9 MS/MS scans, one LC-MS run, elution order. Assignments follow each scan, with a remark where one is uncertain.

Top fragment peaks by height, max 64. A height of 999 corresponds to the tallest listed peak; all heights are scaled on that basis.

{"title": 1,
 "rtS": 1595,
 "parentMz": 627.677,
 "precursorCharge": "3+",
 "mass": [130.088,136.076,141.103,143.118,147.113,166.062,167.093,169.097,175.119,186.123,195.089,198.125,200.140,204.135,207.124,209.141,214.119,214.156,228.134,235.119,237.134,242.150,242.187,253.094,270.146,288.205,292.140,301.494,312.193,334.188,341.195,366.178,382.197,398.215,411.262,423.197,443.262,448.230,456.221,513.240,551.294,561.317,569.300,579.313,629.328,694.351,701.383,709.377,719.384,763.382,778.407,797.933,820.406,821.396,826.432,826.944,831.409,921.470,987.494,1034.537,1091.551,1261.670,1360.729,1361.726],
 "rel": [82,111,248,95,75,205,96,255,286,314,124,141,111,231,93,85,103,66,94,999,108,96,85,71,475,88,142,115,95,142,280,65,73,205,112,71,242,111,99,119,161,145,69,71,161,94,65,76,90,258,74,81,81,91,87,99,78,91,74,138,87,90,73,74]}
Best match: TKPH[Carbamidomethyl]VNIGTIGHIDHGK (30%); TKPHVNIGTIGH[Carbamidomethyl]IDHGK (25%); TK[Carbamidomethyl]PHVNIGTIGHIDHGK (20%); [Carbamidomethyl]-TKPHVNIGTIGHIDHGK (10%)
These differ only in where the modification sits.
Peaks accounted for, taking the likeliest candidate: 186.123 [y2-H2O+]; 341.195 [y3+]; 763.382 [y7+]; 204.135 [y2+]; 551.294 [y5-H2O+]; 1034.537 [y10+]; 456.221 [y4+]; 1261.670 [y12+]; 826.432 [y15++]; 130.088 [y1-NH3+]; 147.113 [y1+]; 1361.726 [y13+ isotope]; 1360.729 [y13+]; 382.197 [y7++]; 569.300 [y5+]

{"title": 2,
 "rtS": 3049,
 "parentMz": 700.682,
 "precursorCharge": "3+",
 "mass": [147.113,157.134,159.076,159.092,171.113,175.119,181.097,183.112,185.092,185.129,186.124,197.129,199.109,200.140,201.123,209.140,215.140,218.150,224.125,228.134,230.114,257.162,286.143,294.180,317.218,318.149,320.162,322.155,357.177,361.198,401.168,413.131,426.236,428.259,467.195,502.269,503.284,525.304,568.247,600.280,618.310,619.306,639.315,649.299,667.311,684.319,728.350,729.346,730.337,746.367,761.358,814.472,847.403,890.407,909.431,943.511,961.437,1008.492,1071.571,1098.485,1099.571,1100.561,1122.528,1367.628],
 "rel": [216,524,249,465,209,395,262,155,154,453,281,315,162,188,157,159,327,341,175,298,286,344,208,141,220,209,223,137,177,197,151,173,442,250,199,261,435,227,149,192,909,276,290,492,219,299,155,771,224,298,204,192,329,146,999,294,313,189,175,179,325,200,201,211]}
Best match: YGVM[Oxidation]SIPTLNVYQN[Deamidated]GEVAK (99%)
Peaks accounted for: 909.431 [y8+]; 618.310 [y6+]; 729.346 [y7-NH3+]; 649.299 [b6-H2O+]; 426.236 [internal-PTLN]; 503.284 [y5+]; 218.150 [y2+]; 847.403 [b8-H2O+]; 746.367 [y7+]; 639.315 [a6+]; 525.304 [internal-PTLNV]; 320.162 [b3+]; 317.218 [y3+]; 667.311 [b6+]; 147.113 [y1+]; 467.195 [b4+]; 1008.492 [y9+]; 200.140 [y2-H2O+]; 357.177 [internal-GEVA]; 201.123 [y2-NH3+]; 728.350 [y7-H2O+]; 401.168 [internal-N[Deamidated]GEV]

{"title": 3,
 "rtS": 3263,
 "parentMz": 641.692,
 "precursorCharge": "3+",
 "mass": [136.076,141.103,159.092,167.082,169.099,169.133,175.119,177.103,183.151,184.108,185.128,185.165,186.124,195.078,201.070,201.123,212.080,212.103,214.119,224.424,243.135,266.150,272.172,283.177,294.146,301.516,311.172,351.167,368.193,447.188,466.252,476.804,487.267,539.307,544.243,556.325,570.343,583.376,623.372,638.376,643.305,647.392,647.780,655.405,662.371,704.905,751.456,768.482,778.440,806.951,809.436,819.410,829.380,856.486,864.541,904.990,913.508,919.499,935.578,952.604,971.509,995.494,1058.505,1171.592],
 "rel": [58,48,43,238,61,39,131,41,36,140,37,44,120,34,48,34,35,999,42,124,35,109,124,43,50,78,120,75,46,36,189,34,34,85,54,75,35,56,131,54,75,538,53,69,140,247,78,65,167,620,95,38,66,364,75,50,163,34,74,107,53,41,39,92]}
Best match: PNVGFDGANVALLVGARPR (99%)
Peaks accounted for: 212.103 [b2+]; 806.951 [y16++]; 647.392 [y13++]; 856.486 [y17++]; 704.905 [y14++]; 778.440 [y15++]; 913.508 [y18++]; 184.108 [a2+]; 175.119 [y1+]; 272.172 [y2+]; 186.124 [internal-NV-CO]; 311.172 [b3+]; 952.604 [y9+]; 539.307 [y5-NH3+]; 751.456 [y7-NH3+]; 864.541 [y8-NH3+]; 351.167 [b4-NH3+]; 935.578 [y9-NH3+]; 655.405 [y6+]; 768.482 [y7+]; 638.376 [y6-NH3+]; 904.990 [y18-NH3++]; 294.146 [b3-NH3+]; 368.193 [b4+]; 283.177 [a3+]; 214.119 [internal-NV]; 185.128 [internal-AL]; 476.804 [y9++]; 195.078 [b2-NH3+]

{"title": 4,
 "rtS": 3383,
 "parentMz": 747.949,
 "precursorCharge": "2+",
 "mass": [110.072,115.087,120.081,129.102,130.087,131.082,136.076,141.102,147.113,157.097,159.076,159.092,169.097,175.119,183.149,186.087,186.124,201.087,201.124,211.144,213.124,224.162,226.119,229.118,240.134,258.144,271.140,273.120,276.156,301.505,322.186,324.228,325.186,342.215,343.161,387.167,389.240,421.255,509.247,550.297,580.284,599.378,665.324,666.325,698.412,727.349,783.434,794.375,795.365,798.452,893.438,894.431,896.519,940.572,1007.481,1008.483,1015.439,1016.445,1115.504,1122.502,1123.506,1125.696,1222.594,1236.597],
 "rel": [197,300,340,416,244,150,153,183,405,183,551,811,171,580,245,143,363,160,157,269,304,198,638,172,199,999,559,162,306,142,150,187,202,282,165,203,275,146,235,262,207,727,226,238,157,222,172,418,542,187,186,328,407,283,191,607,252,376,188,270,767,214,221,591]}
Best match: VGNVK[Carbamidomethyl]DLLPLLEK (75%)
Peaks accounted for: 258.144 [y2-H2O+]; 599.378 [y5+]; 271.140 [b3+]; 129.102 [a2+]; 896.519 [b8+]; 147.113 [y1+]; 276.156 [y2+]; 940.572 [y8+]; 389.240 [y3+]; 130.087 [y1-NH3+]; 1125.696 [y9+]; 324.228 [internal-LLP]; 157.097 [b2+]; 783.434 [b7+]; 698.412 [y12++]

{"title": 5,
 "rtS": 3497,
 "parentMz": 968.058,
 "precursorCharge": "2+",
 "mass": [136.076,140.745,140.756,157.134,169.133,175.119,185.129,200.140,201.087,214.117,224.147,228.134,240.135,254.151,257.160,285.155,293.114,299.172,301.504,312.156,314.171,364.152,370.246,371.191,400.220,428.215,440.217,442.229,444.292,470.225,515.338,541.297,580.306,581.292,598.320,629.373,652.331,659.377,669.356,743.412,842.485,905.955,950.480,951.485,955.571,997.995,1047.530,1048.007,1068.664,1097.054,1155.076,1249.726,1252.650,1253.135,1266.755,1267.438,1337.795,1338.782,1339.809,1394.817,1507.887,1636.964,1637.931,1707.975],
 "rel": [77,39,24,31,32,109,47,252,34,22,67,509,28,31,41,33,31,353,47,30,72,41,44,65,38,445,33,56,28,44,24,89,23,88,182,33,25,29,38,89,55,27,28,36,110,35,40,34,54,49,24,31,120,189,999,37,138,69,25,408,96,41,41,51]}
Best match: [Carbamidomethyl]-VAAELGAPTILVNNAGVLR (70%)
Peaks accounted for: 1266.755 [y12+]; 228.134 [b2+]; 428.215 [b4+]; 1394.817 [y14+]; 299.172 [b3+]; 200.140 [a2+]; 598.320 [b6+]; 1337.795 [y13+]; 955.571 [y9+]; 175.119 [y1+]; 1507.887 [y15+]; 541.297 [b5+]; 743.412 [y7+]; 314.171 [internal-AEL]; 371.191 [internal-AELG]; 842.485 [y8+]; 1068.664 [y10+]; 1707.975 [y17+]; 370.246 [y3-NH3+]; 669.356 [b7+]; 400.220 [a4+]; 201.087 [internal-AE]; 629.373 [y6+]; 1249.726 [y12-NH3+]; 444.292 [y4+]; 515.338 [y5+]; 580.306 [b6-H2O+]; 214.117 [internal-VN]

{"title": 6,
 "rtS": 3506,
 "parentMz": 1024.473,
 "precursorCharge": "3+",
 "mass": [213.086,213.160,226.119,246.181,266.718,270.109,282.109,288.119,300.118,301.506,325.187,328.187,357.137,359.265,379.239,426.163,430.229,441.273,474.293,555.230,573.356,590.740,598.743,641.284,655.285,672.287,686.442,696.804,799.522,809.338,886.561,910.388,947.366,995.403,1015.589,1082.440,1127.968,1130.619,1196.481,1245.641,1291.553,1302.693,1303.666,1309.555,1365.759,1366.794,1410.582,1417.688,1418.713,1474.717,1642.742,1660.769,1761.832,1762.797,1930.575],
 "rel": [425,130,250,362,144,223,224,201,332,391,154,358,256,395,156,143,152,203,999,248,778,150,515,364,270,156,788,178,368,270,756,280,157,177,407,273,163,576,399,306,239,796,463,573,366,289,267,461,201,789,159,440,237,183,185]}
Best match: SPDGSVEHTGDNLTGEGDGDDESLLVDLVK with an M+1 precursor (99%)
Peaks accounted for: 474.293 [y4+]; 1302.693 [y12+]; 1474.717 [y14+]; 686.442 [y6+]; 573.356 [y5+]; 886.561 [y8+]; 1130.619 [y10+]; 1309.555 [b13+]; 598.743 [b12++]; 1417.688 [y13+]; 1660.769 [y16+]; 213.086 [internal-PD]; 1015.589 [y9+]; 1196.481 [b12+]; 359.265 [y3+]; 799.522 [y7+]; 246.181 [y2+]; 328.187 [internal-LVD]; 300.118 [b3+]; 1245.641 [y11+]; 910.388 [b9+]; 1082.440 [b11+]; 655.285 [b13++]; 809.338 [b8+]; 357.137 [b4+]; 1291.553 [b13-H2O+]; 1761.832 [y17+]; 282.109 [b3-H2O+]; 270.109 [internal-PDG]; 288.119 [internal-TGE]; 696.804 [b14-H2O++]; 672.287 [b7+]; 426.163 [b5-H2O+]; 213.160 [internal-LV]

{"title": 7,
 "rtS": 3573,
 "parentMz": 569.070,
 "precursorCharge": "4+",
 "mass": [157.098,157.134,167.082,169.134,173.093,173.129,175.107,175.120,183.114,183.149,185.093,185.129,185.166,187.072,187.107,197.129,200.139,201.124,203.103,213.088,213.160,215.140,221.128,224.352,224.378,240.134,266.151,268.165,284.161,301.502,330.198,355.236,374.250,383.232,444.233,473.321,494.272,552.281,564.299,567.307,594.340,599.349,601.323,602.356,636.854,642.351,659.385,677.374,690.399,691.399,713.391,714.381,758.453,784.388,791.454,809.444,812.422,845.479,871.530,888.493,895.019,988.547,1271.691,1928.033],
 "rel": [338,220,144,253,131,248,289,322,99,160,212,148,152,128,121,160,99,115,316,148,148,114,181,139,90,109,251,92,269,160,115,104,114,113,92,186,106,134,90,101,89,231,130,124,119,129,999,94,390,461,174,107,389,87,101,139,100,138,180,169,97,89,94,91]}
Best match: TTPSVVAFAKN[Deamidated]GEVLVGEVAKR (90%)
Peaks accounted for: 659.385 [y6+]; 691.399 [y13-H2O++]; 758.453 [y7+]; 175.120 [y1+]; 203.103 [b2+]; 175.107 [a2+]; 284.161 [internal-PSV]; 266.151 [internal-PSV-H2O]; 185.093 [b2-H2O+]; 473.321 [y4+]; 871.530 [y8+]; 809.444 [y15++]; 642.351 [y6-NH3+]; 602.356 [y5+]; 330.198 [y6++]; 374.250 [y3+]; 383.232 [internal-PSVV]; 567.307 [b6-H2O+]; 1271.691 [y12+]

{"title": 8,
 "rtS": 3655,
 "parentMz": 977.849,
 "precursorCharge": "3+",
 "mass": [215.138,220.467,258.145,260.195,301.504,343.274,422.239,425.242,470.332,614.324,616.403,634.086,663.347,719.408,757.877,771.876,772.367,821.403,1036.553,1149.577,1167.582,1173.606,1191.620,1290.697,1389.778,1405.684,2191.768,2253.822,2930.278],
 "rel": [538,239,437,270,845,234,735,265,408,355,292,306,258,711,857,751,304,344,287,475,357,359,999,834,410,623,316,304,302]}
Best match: ITSGNLAELIDQQHVVGVTTNPSIFQK plus a sodium ion in place of a proton (+21.982 Da), site not determined (40%)
Peaks accounted for: 1191.620 [y11+]; 1290.697 [y12+]; 771.876 [b14++]; 422.239 [y3+]; 719.408 [y6+]; 1405.684 [b13+]; 215.138 [b2+]; 1149.577 [b11+]; 258.145 [y2-NH3+]; 1389.778 [y13+]; 1173.606 [y21++]; 821.403 [b15++]

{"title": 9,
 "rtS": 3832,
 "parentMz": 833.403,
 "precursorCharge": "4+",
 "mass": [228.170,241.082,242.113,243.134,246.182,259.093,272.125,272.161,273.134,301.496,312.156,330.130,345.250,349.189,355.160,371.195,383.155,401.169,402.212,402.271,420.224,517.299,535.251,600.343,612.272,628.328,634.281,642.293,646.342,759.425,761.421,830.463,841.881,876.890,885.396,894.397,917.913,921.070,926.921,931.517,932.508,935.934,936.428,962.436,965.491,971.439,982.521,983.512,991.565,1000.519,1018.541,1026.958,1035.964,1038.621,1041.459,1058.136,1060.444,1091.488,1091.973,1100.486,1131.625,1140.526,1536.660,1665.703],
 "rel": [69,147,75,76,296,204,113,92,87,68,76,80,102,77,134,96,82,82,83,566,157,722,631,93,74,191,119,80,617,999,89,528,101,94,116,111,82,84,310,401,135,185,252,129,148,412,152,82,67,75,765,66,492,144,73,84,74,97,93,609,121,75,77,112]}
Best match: YGKADPFDFVFHGGSGSTAEEISTALEN[Deamidated]GVVK (99%)
Peaks accounted for: 759.425 [y7+]; 1018.541 [y10+]; 517.299 [y5+]; 535.251 [b5+]; 646.342 [y6+]; 1100.486 [b21++]; 402.271 [y4+]; 830.463 [y8+]; 1035.964 [b20++]; 971.439 [b19++]; 931.517 [y9+]; 926.921 [b18-H2O++]; 246.182 [y2+]; 259.093 [internal-EE]; 628.328 [y6-H2O+]; 420.224 [b4+]; 241.082 [internal-EE-H2O]; 962.436 [b19-H2O++]; 1131.625 [y11+]; 885.396 [b17++]; 272.125 [internal-N[Deamidated]GV]; 894.397 [b8+]; 345.250 [y3+]; 841.881 [b16++]; 1091.488 [b21-H2O++]; 371.195 [internal-N[Deamidated]GVV]; 876.890 [b17-NH3++]; 1091.973 [b21-NH3++]; 402.212 [b4-H2O+]; 401.169 [internal-EN[Deamidated]GV]; 330.130 [internal-AEE]; 349.189 [b3+]; 243.134 [internal-EI]; 1140.526 [b10+]; 1041.459 [b9+]; 228.170 [y2-H2O+]; 1026.958 [b20-H2O++]

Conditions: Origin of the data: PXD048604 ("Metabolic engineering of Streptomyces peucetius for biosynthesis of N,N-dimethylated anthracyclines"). The sample derives from Streptomyces peucetius subsp. caesius. The industrial Streptomyces peucetius strain G001 was engineered with aclarubicin and rhodomycin pathway genes and a dnrS deletion to produce N,N-dimethylated anthracyclines. Label-free quantitative proteomics of the engineered strain MAG304, grown in E1 medium and harvested after 2, 3 or 4 days, was used to check whether the P450 DoxA is abundant enough. Proteolysis: trypsin. Mass spectrometer: Q Exactive HF. Fragmentation method: HCD.